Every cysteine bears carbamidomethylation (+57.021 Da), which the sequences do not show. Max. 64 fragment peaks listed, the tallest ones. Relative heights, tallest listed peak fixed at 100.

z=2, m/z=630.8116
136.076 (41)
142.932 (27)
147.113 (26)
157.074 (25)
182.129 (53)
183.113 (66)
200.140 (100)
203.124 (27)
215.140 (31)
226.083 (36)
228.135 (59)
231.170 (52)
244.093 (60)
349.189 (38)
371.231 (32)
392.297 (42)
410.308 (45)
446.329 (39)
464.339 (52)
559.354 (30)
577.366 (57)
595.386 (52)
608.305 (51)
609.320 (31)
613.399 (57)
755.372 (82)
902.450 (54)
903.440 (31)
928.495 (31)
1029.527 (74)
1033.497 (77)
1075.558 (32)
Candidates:
1) QVMFFSATMAK 99%
PTMs: none; Molecular formula: C57H89N13O15S2; Mass error: +3.5 ppm; Matched intensity: 32%; Bonds covered: 6 of 10; Observed mass: 1259.609 Da; Order not fixed by the main ion series: Q1-V2, S6-T8, M9-A10
What each peak is:
  147.113 y1
  200.140 a2
  228.135 b2
  349.189 y3
  608.305 y6
  755.372 y7
  902.450 y8
  1033.497 y9

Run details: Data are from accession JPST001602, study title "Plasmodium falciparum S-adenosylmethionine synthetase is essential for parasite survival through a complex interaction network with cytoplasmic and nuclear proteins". Conditions of this sample: organism: Plasmodium falciparum; strain: NF54; extract: streptavidin pull-down of biotinylated proteins; method: nanoLC-MS/MS Orbitrap Exploris 480 DDA positive mode. Proteins were subjected to digestion with trypsin. Ion dissociation was performed by HCD.